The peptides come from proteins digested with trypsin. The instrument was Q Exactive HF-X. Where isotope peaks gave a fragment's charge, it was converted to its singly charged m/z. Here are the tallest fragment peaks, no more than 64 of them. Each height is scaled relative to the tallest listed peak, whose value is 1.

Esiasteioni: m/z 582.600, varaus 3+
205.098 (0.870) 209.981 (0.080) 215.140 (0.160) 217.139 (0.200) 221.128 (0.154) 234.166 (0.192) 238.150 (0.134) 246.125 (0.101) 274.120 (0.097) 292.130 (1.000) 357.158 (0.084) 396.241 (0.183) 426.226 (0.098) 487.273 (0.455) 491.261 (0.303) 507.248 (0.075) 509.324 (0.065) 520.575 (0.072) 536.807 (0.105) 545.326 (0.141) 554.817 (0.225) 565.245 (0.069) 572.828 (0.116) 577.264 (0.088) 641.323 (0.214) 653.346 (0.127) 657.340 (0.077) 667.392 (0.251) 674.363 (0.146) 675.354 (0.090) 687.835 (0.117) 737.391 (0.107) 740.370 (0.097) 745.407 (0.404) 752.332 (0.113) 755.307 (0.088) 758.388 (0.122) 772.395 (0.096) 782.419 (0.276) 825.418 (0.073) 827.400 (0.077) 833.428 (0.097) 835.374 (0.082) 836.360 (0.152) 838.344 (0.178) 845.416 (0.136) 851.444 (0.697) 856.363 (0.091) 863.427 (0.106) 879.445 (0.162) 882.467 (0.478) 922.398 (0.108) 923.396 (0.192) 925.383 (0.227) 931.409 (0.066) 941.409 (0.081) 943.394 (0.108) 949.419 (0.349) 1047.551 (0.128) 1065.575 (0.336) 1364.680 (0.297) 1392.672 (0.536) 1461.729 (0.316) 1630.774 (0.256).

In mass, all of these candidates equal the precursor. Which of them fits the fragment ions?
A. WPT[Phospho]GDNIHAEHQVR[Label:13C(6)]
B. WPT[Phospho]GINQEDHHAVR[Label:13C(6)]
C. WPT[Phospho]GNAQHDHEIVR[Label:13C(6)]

Final answer: A, WPT[Phospho]GDNIHAEHQVR[Label:13C(6)]. Series b and y, matched ions: 5 for A, 1 for B and 1 for C.

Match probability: 99%
Assigned peaks:
y4: 545.326
y5: 674.363
y6: 745.407
y7: 882.467
y11^2+: 641.323
y13^3+: 520.575
y5-NH3: 657.340
y12-H3PO4: 1364.680
y13-H3PO4: 1461.729